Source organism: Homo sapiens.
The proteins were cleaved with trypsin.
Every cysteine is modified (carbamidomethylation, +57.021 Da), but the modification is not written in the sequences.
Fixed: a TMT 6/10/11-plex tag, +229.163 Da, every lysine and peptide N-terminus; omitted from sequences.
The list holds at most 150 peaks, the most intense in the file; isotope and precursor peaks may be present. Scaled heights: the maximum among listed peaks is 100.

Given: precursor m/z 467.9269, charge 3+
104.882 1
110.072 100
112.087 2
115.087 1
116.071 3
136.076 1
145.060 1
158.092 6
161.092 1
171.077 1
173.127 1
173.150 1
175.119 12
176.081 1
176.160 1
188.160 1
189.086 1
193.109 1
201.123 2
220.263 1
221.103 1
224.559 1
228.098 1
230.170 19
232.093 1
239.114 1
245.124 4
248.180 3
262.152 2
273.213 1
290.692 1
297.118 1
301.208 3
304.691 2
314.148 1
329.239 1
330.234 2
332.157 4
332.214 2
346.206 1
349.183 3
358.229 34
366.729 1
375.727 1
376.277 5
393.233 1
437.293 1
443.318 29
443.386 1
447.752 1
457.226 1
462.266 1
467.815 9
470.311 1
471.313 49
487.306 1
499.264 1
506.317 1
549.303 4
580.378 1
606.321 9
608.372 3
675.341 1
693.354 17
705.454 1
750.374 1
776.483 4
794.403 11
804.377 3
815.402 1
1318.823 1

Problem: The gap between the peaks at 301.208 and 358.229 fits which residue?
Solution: The gap is 57.021, which matches glycine (G), residue mass 57.021.

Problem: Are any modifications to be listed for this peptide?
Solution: No, nothing to report.

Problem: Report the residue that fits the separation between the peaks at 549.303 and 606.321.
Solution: Gap: 57.018 | Match: glycine (G) | Residue mass: 57.021

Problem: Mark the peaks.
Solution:
y1 +R: 175.119
y2 +S: 262.152
y3 +S: 349.183
y4 +L: 462.266
y5 +S: 549.303
y6 +G: 606.321
y7 +S: 693.354
y8 +T: 794.403
b1 +A: 301.208
b2 +G: 358.229
b3 +I: 471.313
b4 +H: 608.372
b4²⁺: 304.691
y1-NH3: 158.092
y2-NH3: 245.124
y3-NH3: 332.157
y7-H2O: 675.341
y9-H2O²⁺: 457.226
b5-H2O²⁺: 346.206
a1: 273.213
a2: 330.234
a3: 443.318
a4: 580.378
int(SG): 145.060
int(TS-CO): 161.092
int(TS-H2O): 171.077
int(SL-CO): 173.127
int(TS): 189.086
int(SL): 201.123
int(HT-H2O): 221.103
int(SGS): 232.093
int(HT): 239.114
immonium H: 110.072
immonium R-NH3: 112.087
cleaved tag: 230.170

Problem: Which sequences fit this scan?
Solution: {"AGIHTSGSLSSR": 0.99}

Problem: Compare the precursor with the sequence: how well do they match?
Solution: Error in ppm: +1.0 (calculated m/z 467.9264).

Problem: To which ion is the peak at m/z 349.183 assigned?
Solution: For m/z 349.183, the assignment is y3: the last 3 residues (SSR), charge 1+.